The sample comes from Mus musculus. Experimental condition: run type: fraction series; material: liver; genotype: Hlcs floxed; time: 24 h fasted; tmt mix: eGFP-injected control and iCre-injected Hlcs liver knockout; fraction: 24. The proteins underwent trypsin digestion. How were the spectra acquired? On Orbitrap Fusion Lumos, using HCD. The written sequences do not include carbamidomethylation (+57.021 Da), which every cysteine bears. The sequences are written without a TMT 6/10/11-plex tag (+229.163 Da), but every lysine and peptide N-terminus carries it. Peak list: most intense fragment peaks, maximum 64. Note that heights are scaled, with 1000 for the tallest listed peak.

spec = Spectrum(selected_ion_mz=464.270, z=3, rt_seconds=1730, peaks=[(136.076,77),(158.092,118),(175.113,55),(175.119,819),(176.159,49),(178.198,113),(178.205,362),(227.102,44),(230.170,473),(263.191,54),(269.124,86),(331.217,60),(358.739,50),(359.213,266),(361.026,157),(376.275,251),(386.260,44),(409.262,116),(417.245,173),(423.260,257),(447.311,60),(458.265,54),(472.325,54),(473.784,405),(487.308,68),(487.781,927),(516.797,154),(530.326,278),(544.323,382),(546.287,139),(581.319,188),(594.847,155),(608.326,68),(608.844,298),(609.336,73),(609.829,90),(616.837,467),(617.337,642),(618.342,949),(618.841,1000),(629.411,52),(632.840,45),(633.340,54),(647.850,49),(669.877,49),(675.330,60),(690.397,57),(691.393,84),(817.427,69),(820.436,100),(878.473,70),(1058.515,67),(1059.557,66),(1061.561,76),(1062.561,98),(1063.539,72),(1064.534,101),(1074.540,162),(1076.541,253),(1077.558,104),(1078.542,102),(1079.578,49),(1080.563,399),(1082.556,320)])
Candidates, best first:
* EKEELER | 0.90
* EKEEELR | 0.05
The fragments do not clearly separate these candidates.
Intensity explained: 33%
Cleavages seen: 6 of 6
Matched peaks (best match): y1 +R = 175.119, y3 +LE = 417.245, y4 +E = 546.287, y5 +E = 675.330, y6^2+ +K = 516.797, b1 +E = 359.213, b2^2+ +K = 358.739, b3^2+ +E = 423.260, b4^2+ +E = 487.781, b5^2+ +L = 544.323, b6^2+ +E = 608.844, y1-NH3 = 158.092, a1 = 331.217, p-H2O^3+ = 458.265, tag ion = 230.170